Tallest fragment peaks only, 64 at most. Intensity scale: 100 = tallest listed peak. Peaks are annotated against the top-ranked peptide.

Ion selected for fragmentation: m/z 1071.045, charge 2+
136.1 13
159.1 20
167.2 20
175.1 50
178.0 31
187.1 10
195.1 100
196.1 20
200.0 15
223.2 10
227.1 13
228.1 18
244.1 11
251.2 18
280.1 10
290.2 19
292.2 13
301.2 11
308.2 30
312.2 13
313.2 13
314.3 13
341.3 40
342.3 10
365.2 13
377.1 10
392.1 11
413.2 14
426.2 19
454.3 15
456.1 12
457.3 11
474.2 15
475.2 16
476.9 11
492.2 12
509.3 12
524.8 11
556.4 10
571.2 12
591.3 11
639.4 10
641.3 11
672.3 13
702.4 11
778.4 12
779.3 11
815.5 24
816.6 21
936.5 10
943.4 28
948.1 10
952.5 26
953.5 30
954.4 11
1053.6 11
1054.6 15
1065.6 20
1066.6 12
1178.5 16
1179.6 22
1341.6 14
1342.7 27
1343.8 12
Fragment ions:
175.1,y1 +R
474.2,y4 +LAD
702.4,y6 +NN
815.5,y7 +L
952.5,y8 +H
1065.6,y9 +L
1178.5,y10 +L
1341.6,y11 +Y
195.1,b2 +GH
308.2,b3 +L
509.3,b5 +SN
672.3,b6 +Y
377.1,b4-18
492.2,b5-17
167.2,a2
280.1,a3
290.2,y2 or b3-18
136.1,Imm-Y
1066.6,y9 iso1
Best hit: GHLSNYQYLLHLNNLADR (very high, 99%)
Modifications: none | Explained intensity: 38% | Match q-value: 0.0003 | Source protein: Protein FAN (NSMAF, Q92636) | Location: 308-325 | Taxon: Homo sapiens | Order taken from the database: G1-H2, S4-N5, L15-D17

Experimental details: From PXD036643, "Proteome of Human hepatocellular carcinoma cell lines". The biological material was derived from Homo sapiens. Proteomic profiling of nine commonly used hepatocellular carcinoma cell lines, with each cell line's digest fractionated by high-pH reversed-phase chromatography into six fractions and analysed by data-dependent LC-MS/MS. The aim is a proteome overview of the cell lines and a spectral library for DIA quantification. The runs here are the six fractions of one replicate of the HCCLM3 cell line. Sample conditions: run type: fraction series; strain: HCCLM3; material: cultured cells; health: hepatocellular carcinoma; medium: DMEM with 10% fetal bovine serum; extract: whole-cell lysate tryptic peptides, high-pH reversed-phase fractionated; fraction: 1. Digestion protease: trypsin. Fragmentation by HCD; spectra measured on Q Exactive HF. Expect fragment mass errors of up to 0.5 m/z.